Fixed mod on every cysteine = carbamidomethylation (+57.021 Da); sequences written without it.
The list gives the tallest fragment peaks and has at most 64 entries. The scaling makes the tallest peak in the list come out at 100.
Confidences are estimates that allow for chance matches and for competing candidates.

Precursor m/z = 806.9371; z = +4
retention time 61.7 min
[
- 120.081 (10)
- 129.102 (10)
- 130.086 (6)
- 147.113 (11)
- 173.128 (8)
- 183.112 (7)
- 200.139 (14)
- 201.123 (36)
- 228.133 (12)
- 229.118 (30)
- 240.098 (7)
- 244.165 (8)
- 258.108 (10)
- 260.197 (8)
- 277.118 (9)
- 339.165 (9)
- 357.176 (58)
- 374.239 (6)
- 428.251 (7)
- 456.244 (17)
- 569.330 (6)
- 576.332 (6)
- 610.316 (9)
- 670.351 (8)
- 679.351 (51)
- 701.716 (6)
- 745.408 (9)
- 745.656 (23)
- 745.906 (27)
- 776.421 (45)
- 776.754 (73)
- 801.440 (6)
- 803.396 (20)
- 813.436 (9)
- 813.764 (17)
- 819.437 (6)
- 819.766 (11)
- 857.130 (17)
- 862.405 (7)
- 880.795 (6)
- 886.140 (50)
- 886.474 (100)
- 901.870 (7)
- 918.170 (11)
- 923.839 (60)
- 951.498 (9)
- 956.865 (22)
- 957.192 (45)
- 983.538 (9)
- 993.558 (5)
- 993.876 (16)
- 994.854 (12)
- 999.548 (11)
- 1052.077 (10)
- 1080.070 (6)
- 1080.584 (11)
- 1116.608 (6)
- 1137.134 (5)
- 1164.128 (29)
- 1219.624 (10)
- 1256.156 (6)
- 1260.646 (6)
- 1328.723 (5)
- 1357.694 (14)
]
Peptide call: VEQVLSLEPQHELKFRGPFTDVVTTNLK - strong
Formula: C146H234N38O44
Theoretical neutral mass: 3223.7241 Da
Bond coverage: 12 of 27
Protein match: Vesicle-associated membrane protein-associated protein B/C (VAPB, O95292)
Location: 4-31
Organism: Homo sapiens
Order not fixed by the main ion series: V1-E2, P9-H11, E12-V23
Assigned peaks: 120.08 (imm F); 129.10 (y1-H2O); 130.09 (y1-NH3); 147.11 (y1); 200.14 (int. QV-CO); 201.12 (a2); 228.13 (int. QV); 229.12 (b2); 240.10 (int. EQ-H2O); 258.11 (int. EQ); 260.20 (y2); 339.17 (b3-H2O); 357.18 (b3); 374.24 (y3); 428.25 (a4); 456.24 (b4); 569.33 (b5); 576.33 (y5); 776.42 (y20+++); 776.75 (y20+++ isotope); 819.44 (y21+++); 819.77 (y21+++ isotope); 857.13 (y22+++); 886.14 (y23+++); 886.47 (y23+++ isotope); 923.84 (y24+++); 956.87 (y25+++); 957.19 (y25+++ isotope); 999.55 (y26+++); 1164.13 (y20++); 1260.65 (b11)

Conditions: Origin (species): Homo sapiens. The digesting enzyme was trypsin. Fragment ions were generated by HCD.